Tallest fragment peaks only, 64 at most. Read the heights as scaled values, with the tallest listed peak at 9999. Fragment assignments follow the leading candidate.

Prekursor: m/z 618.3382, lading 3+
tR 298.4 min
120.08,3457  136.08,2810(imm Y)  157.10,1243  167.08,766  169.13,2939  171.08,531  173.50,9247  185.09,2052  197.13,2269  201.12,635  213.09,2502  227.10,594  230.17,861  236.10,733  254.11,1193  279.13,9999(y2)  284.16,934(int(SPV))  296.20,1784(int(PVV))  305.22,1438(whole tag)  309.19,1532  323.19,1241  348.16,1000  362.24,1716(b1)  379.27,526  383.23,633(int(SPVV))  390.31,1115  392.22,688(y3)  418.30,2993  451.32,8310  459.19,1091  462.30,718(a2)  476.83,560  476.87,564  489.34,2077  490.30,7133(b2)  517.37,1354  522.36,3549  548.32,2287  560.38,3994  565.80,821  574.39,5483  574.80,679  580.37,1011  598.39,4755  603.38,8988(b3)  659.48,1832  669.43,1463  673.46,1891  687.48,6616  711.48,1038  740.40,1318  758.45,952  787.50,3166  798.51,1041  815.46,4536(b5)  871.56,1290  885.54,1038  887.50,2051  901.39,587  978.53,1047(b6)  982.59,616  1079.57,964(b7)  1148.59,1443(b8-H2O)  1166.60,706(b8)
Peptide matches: {"(+304.21)-GQLPDYTSPVVLPY": "99%"}
Mods: a TMTpro tag on the N-terminus; Matched intensity: 32%; Cleavages seen: 9 of 13; Protein: Developmentally-regulated GTP-binding protein 1 (Drg1, P32233); Residues: 300-313; Species: Mus musculus; Neutral mass: 1851.993 Da; Residues the ladder does not order: P4-D5, P9-V11, P13-Y14

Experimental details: The sample analysed here came from Mus musculus. Proteolysis was carried out with trypsin. Instrument: Orbitrap Fusion (fragmentation by HCD).